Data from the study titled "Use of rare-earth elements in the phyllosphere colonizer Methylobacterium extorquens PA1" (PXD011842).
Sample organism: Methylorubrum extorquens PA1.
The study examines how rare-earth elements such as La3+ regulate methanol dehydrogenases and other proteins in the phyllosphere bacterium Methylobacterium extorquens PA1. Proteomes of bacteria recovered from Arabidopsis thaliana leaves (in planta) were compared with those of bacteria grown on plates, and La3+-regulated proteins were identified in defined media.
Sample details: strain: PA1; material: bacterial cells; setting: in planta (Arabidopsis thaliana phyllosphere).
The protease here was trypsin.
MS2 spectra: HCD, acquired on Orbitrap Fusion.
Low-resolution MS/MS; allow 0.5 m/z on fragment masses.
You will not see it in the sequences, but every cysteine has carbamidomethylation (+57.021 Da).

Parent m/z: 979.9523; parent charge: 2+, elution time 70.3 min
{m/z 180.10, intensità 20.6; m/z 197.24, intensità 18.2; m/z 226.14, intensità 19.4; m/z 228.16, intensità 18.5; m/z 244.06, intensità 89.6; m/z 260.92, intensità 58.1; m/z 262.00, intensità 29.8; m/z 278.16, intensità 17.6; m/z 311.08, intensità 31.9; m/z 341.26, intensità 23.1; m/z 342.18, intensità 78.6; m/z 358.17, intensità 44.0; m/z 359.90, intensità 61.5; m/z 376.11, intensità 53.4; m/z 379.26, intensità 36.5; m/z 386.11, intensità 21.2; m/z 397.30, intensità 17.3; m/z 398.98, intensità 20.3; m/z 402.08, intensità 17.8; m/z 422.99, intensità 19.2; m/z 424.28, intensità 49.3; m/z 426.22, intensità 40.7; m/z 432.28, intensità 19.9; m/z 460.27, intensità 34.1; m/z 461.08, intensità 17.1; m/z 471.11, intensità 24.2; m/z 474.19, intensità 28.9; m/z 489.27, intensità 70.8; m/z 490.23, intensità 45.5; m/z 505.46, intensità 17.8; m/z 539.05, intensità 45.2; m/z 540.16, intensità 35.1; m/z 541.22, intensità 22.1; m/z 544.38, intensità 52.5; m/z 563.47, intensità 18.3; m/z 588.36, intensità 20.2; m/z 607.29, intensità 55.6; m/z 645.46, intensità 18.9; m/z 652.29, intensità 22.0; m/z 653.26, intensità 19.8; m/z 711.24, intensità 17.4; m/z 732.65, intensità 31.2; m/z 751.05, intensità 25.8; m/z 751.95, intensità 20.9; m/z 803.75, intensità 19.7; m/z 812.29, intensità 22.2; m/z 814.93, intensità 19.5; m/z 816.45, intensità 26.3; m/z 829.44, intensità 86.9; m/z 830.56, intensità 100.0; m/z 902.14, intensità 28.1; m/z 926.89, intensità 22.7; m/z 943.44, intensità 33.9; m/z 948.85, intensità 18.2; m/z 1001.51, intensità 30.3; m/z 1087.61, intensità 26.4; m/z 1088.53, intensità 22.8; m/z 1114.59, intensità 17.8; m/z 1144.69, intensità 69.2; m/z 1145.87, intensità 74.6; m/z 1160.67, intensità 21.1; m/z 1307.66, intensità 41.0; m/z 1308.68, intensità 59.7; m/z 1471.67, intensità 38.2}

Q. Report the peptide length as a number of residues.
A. The peptide has 17 residues.

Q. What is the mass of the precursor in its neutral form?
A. Result 1957.890 Da; calc: (m/z − 1.00728) × 2.

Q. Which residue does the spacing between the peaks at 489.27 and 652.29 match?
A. They sit 163.02 apart, and that matches tyrosine (Y) (residue mass 163.06).

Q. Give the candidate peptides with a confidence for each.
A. LDLM(+15.99)YYGSGNPSTWNPK
Est. probability: 99%

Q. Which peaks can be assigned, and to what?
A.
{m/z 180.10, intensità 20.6 ?; m/z 197.24, intensità 18.2 ?; m/z 226.14, intensità 19.4 y2-H2O; m/z 228.16, intensità 18.5 ?; m/z 244.06, intensità 89.6 y2; m/z 260.92, intensità 58.1 ?; m/z 262.00, intensità 29.8 ?; m/z 278.16, intensità 17.6 ?; m/z 311.08, intensità 31.9 ?; m/z 341.26, intensità 23.1 y3-NH3; m/z 342.18, intensità 78.6 b3; m/z 358.17, intensità 44.0 y3; m/z 359.90, intensità 61.5 ?; m/z 376.11, intensità 53.4 ?; m/z 379.26, intensità 36.5 ?; m/z 386.11, intensità 21.2 ?; m/z 397.30, intensità 17.3 ?; m/z 398.98, intensità 20.3 ?; m/z 402.08, intensità 17.8 ?; m/z 422.99, intensità 19.2 ?; m/z 424.28, intensità 49.3 ?; m/z 426.22, intensità 40.7 ?; m/z 432.28, intensità 19.9 ?; m/z 460.27, intensità 34.1 ?; m/z 461.08, intensità 17.1 ?; m/z 471.11, intensità 24.2 b4-H2O; m/z 474.19, intensità 28.9 ?; m/z 489.27, intensità 70.8 b4; m/z 490.23, intensità 45.5 ?; m/z 505.46, intensità 17.8 ?; m/z 539.05, intensità 45.2 ?; m/z 540.16, intensità 35.1 ?; m/z 541.22, intensità 22.1 ?; m/z 544.38, intensità 52.5 y4 or y10(2+); m/z 563.47, intensità 18.3 ?; m/z 588.36, intensità 20.2 ?; m/z 607.29, intensità 55.6 ?; m/z 645.46, intensità 18.9 y5 or y12-H2O(2+); m/z 652.29, intensità 22.0 b5; m/z 653.26, intensità 19.8 ?; m/z 711.24, intensità 17.4 ?; m/z 732.65, intensità 31.2 ?; m/z 751.05, intensità 25.8 ?; m/z 751.95, intensità 20.9 ?; m/z 803.75, intensità 19.7 ?; m/z 812.29, intensità 22.2 ?; m/z 814.93, intensità 19.5 ?; m/z 816.45, intensità 26.3 ?; m/z 829.44, intensità 86.9 y7; m/z 830.56, intensità 100.0 ?; m/z 902.14, intensità 28.1 ?; m/z 926.89, intensità 22.7 ?; m/z 943.44, intensità 33.9 y8; m/z 948.85, intensità 18.2 ?; m/z 1001.51, intensità 30.3 ?; m/z 1087.61, intensità 26.4 y10; m/z 1088.53, intensità 22.8 y10 isotope; m/z 1114.59, intensità 17.8 ?; m/z 1144.69, intensità 69.2 y11; m/z 1145.87, intensità 74.6 ?; m/z 1160.67, intensità 21.1 ?; m/z 1307.66, intensità 41.0 y12; m/z 1308.68, intensità 59.7 ?; m/z 1471.67, intensità 38.2 ?}

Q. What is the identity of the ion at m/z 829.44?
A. The peak at m/z 829.44 is assigned to y7, which represents the last 7 residues (PSTWNPK), charge 1+.

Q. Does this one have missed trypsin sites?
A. None were missed.

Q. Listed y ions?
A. y2, y3, y7, y8, y10, y11 and y12.

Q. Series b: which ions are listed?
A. b3, b4 and b5.